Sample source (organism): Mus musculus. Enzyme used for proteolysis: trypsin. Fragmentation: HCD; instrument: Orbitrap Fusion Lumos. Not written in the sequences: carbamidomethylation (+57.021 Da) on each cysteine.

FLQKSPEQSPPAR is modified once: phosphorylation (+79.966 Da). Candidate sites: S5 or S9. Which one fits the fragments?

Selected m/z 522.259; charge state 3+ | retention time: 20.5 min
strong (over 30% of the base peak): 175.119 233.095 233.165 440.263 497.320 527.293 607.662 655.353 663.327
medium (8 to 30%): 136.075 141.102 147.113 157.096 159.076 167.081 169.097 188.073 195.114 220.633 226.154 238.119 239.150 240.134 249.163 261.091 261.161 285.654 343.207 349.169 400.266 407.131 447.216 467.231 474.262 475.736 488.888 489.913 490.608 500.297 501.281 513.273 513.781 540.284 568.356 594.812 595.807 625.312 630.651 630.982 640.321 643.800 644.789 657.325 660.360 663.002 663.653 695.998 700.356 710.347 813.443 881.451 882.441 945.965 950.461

Agreement with y5 at 527.293, y6 at 655.353 and y8 at 881.451 is found for S5 but not for S9. The answer is S5, corresponding to FLQKS[+79.9663]PEQSPPAR.

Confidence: secure, 99%
Peak assignments:
175.119	y1
220.633	y4(2+)
233.165	a2
261.161	b2
343.207	y3
440.263	y4
475.736	y9-98(2+)
527.293	y5
643.800	y11-18(2+)
655.353	y6
660.360	y12-98(2+)
881.451	y8
950.461	y9-98